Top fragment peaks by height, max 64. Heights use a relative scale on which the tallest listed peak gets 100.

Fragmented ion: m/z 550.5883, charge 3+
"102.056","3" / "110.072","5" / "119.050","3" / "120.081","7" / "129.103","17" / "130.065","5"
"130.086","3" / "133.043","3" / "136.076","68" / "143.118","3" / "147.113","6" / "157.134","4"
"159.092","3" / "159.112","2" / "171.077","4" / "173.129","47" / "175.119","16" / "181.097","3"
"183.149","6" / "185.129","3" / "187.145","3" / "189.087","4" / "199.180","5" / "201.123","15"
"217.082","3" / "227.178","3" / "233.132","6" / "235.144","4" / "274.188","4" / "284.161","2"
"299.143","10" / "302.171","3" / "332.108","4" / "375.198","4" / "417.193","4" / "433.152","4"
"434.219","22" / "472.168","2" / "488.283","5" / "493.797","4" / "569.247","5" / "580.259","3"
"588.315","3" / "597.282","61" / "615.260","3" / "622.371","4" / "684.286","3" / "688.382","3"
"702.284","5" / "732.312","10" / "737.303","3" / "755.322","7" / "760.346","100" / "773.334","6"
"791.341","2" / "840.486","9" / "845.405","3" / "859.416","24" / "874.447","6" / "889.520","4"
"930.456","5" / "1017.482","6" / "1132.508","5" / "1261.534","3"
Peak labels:
ion	m/z
y1 +R	175.12
y2 +V	274.19
y3 +C(+57.02)	434.22
y4 +Y	597.28
y4 2+	299.14
y5 +Y	760.35
y6 +V	859.42
y7 +A	930.46
y8 +S	1017.48
y9 +D	1132.51
b2 +SL	201.12
b3 +T	302.17
b8	791.34
y3-NH3	417.19
y4-NH3	580.26
b3-H2O	284.16
b6-H2O	615.26
b8-H2O	773.33
a2	173.13
int(TS-H2O)	171.08
int(TS)	189.09
int(SE)	217.08
int(SED)	332.11
imm. E	102.06
imm. C(cam)	133.04
imm. Y	136.08
First choice: SLTSEDSAVYYC(+57.02)VR (confidence 99%)
Calculated monoisotopic mass: 1648.7403 Da
Error: +1.7 ppm
Bonds covered: 11 of 13
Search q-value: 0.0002
Protein match: Anti-H5N1 hemagglutinin monoclonal anitbody H5M9 heavy chain (U5LP42)
Organism: Mus musculus
Measured neutral mass: 1648.743 Da

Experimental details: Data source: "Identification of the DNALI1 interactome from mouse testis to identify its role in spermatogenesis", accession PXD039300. This sample is of Mus musculus origin. The protease here was trypsin. The software merged each recognised isotope cluster into one peak at charge 1.